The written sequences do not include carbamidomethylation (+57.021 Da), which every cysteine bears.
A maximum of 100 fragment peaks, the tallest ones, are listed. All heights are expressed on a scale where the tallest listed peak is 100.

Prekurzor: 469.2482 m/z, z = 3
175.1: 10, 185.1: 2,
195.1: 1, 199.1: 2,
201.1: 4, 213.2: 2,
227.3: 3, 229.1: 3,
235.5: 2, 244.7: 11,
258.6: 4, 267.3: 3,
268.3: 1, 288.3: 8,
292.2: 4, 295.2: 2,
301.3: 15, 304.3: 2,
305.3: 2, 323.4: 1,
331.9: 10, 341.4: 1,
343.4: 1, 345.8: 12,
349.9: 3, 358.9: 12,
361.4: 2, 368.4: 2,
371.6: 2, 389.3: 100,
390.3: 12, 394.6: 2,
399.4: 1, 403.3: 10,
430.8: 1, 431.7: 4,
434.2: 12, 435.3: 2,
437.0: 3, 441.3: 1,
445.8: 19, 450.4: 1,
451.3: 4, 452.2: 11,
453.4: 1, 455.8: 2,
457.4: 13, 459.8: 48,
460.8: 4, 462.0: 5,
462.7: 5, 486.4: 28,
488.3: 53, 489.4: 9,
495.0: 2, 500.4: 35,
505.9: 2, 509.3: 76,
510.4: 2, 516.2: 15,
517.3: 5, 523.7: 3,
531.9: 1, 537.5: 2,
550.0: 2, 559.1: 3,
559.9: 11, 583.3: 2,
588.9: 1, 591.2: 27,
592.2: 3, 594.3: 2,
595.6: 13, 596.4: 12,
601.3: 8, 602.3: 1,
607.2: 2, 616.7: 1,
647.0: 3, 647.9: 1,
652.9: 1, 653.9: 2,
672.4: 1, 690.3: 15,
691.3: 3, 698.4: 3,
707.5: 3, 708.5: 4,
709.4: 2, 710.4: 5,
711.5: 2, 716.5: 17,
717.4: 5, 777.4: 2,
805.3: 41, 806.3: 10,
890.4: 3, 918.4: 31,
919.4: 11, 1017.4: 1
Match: TPYNDVDLVTIR, near certain
Calculated monoisotopic mass: 1404.7249 Da
Matched intensity: 68%
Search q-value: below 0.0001
Residues the ladder does not order: T1-D5
Ion assignments:
175.1 → y1
244.7 → y4²⁺
288.3 → y2
301.3 → y5²⁺
345.8 → b6²⁺
358.9 → y6²⁺
389.3 → y3
390.3 → y3 iso1
403.3 → b7²⁺
459.8 → b8²⁺
488.3 → y4
489.4 → y4 iso1
500.4 → b9-H2O²⁺
509.3 → b9²⁺
559.9 → b10²⁺
591.2 → b5
592.2 → b5 iso1
601.3 → y5
602.3 → y5 iso1
690.3 → b6
691.3 → b6 iso1
698.4 → y6-H2O
716.5 → y6
717.4 → y6 iso1
805.3 → b7
806.3 → b7 iso1
918.4 → b8
919.4 → b8 iso1

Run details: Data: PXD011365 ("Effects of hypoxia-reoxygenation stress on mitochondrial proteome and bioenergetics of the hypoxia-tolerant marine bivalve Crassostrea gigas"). Sample origin: Magallana gigas. Experimental condition: material: gill mitochondria; extract: phosphoprotein-enriched mitochondrial proteins. Cleavage enzyme: trypsin. Low-resolution MS/MS; allow 0.5 m/z on fragment masses.